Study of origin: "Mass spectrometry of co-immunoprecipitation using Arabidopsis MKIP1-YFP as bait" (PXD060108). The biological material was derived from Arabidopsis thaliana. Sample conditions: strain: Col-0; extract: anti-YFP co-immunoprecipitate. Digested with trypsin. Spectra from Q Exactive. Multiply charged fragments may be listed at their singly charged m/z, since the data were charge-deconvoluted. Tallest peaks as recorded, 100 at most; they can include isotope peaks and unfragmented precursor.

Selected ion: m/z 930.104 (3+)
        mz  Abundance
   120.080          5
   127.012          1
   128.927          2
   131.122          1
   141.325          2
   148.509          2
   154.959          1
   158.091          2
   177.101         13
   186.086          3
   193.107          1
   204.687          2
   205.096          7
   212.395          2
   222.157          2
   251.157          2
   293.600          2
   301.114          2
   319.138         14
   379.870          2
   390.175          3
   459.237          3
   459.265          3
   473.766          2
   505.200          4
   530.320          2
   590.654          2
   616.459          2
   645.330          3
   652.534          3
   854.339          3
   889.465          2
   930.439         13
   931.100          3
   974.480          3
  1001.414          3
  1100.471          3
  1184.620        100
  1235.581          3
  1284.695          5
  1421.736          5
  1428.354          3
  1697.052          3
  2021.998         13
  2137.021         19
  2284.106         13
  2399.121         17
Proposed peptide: GFNADFDGDQMAVHVPLSLEAQAEAR (good, 90%)
Molecular formula: C120H182N34O41S; Monoisotopic mass: 2787.2922 Da; Matched intensity: 73%; Bonds covered: 9 of 25; Protein match: DNA-directed RNA polymerase subunit beta' (rpoC1, P56763); Taxon: Arabidopsis thaliana; Observed mass: 2787.290 Da; Order taken from the database: G1-F2, G8-V15, P16-L17, S18-E20, A21-R26
Peak identities:
immonium F 120.08
y1-NH3 158.09
a2 177.10
internal NA 186.09
b2 205.10
internal NAD 301.11
b3 319.14
b4 390.18
b5 505.20
y6 645.33
y9 974.48
y11 1184.62
y23 2+ 1235.58
y19 2022.00
y20 2137.02
y21 2284.11
y22 2399.12